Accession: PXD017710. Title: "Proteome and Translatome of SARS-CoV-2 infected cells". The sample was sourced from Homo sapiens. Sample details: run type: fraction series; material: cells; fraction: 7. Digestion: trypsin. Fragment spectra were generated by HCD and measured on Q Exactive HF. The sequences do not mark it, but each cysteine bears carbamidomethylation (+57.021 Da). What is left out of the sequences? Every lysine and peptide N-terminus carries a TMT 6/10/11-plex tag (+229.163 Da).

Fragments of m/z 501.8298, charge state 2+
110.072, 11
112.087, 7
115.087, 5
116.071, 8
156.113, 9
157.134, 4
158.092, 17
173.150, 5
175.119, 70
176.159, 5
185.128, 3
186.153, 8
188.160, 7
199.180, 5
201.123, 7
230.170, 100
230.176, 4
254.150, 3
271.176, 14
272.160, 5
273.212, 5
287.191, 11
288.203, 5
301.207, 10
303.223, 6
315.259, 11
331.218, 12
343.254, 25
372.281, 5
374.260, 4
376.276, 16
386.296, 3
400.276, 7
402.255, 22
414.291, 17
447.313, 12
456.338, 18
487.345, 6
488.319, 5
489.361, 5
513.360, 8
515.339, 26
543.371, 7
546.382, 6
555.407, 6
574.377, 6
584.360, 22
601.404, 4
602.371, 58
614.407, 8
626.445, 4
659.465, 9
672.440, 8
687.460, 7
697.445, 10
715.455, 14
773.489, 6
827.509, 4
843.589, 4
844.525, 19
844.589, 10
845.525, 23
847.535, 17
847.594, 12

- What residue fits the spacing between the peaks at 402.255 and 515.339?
  The gap is 113.084, which matches leucine or isoleucine (L/I), residue mass 113.084.

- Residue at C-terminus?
  Arginine (R).

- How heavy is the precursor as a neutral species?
  Subtract 1.00728 from the m/z and multiply the result by 2: 1001.645 Da.

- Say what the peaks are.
  y1 (175.119), y2 (288.203), y4 (488.319), y5 (601.404), y5 2+ (301.207), y6 (672.440), b1 (331.218), b2 (402.255), b3 (515.339), b4 (602.371), b5 (715.455), y1-NH3 (158.092), y2-NH3 (271.176), b4-H2O (584.360), b5-H2O (697.445), a1 (303.223), a2 (374.260), a3 (487.345), a4 (574.377), a5 (687.460), internal AIS-H2O (254.150), internal AIS (272.160), immonium R-NH3 (112.087), tag ion (230.170)

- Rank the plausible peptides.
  {"TAISLLR": 0.95}

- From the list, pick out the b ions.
  b1, b2, b3, b4 and b5.

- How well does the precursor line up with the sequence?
  The mass error is +1.4 ppm, as the calculated m/z is 501.8291.

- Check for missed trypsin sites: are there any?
  The peptide contains none.

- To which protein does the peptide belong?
  Plakophilin-2 (PKP2, Q99959), residues 748 to 754.